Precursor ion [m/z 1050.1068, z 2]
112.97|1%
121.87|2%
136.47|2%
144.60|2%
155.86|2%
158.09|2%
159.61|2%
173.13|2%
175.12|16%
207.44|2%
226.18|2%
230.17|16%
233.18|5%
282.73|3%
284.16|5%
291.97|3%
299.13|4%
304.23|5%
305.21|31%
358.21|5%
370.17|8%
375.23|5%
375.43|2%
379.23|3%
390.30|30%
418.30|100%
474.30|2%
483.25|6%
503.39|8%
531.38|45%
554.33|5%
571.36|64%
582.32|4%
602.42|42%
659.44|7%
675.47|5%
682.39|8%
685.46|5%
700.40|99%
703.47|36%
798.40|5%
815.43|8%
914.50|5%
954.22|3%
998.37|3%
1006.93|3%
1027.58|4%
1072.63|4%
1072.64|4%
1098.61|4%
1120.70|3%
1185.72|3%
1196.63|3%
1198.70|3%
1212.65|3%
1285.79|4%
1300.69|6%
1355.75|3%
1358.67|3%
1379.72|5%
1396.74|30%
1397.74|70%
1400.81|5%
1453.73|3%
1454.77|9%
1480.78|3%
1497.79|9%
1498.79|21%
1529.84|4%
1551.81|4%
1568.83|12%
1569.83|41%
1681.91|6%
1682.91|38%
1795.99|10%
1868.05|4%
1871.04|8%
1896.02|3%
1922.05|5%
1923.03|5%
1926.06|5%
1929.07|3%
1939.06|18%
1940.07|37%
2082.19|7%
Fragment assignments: y1 +R = 175.12, y3 +SI = 375.23, y5 +PV = 571.36, y6 +E = 700.40, y7 +D = 815.43, y8 +V = 914.50, y9 +L = 1027.58, y10 +A = 1098.61, y11 +N = 1212.65, y13 +PS = 1396.74, y14 +T = 1497.79, y15 +A = 1568.83, y16 +I = 1681.91, b1 +(tmtpro)-L = 418.30, b2 +I = 531.38, b3 +A = 602.42, b4 +T = 703.47, b8 = 1072.63, b9 +L = 1185.72, y1-NH3 = 158.09, y3-NH3 = 358.21, y5-NH3 = 554.33, y6-H2O = 682.39, y7-NH3 = 798.40, y13-NH3 = 1379.72, b4-H2O = 685.46, a1 = 390.30, a2 = 503.39, a4 = 675.47, PVS internal = 284.16, PSN internal = 299.13, PSNA internal = 370.17, PSNAL internal = 483.25, PSNALV internal = 582.32, tag ion = 305.21
Best hit: (tmtpro)-LIATPSNALVDEPVSIR, 99%
Elemental formula: C87[13C]7H160N22[15N]2O29
Theoretical neutral mass: 2098.1959 Da
Precursor error: +1.5 ppm
Measured neutral mass: 2098.199 Da
Residues the ladder does not order: P5-S6, P13-V14, S15-I16

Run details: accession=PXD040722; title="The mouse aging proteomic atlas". The origin of the sample is Mus musculus. The sample: strain: C57BL/6J; genotype: wild type; mixed in run: ages 6, 15, 24 and 30 months. Proteolytic enzyme: trypsin. Run on Orbitrap Fusion Lumos.